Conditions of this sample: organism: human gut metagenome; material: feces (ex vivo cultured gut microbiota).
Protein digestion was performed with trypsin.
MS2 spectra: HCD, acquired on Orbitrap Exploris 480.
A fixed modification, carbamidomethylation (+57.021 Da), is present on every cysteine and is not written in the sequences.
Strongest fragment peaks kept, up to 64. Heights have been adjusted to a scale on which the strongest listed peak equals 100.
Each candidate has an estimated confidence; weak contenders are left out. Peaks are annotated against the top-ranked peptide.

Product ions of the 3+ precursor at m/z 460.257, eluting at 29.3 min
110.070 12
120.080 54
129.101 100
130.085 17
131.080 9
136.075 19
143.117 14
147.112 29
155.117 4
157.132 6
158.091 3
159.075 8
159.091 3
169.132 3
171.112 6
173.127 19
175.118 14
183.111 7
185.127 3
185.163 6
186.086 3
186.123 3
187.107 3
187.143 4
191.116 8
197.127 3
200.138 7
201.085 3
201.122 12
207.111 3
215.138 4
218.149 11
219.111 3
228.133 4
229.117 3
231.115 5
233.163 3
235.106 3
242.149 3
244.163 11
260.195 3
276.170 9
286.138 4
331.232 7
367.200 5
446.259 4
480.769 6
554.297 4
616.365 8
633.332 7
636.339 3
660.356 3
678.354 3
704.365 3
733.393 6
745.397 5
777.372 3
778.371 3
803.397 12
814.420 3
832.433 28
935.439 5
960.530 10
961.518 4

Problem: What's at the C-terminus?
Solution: K, lysine.

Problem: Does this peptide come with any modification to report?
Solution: No.

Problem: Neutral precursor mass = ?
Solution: Neutral mass: 1377.749 Da; formula: (m/z − 1.00728) × 3.

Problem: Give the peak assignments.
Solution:
m/z 120.08: Imm-F
m/z 129.10: y1-H2O
m/z 130.09: y1-NH3
m/z 131.08: int. SA-CO
m/z 143.12: int. GL-CO
m/z 147.11: y1
m/z 157.13: int. LA-CO
m/z 159.08: int. SA
m/z 171.11: int. GL
m/z 173.13: a2
m/z 183.11: b2-H2O
m/z 185.13: int. LA
m/z 191.12: int. AF-CO
m/z 200.14: y2-H2O
m/z 201.12: b2
m/z 218.15: y2
m/z 219.11: int. AF
m/z 229.12: int. LD
m/z 244.16: a3
m/z 276.17: int. FK
m/z 286.14: int. GLD
m/z 331.23: y3
m/z 446.26: y4
m/z 480.77: y9++
m/z 554.30: y10++
m/z 616.37: y6
m/z 633.33: y12++
m/z 745.40: y7
m/z 803.40: b8-NH3
m/z 814.42: y8-H2O
m/z 832.43: y8
m/z 960.53: y9

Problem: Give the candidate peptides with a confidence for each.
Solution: LSAFKSEGLDLAK (almost certain, 99%)

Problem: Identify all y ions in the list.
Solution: y1, y2, y3, y4, y6, y7, y8, y9, y10 and y12.

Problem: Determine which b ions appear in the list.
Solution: b2.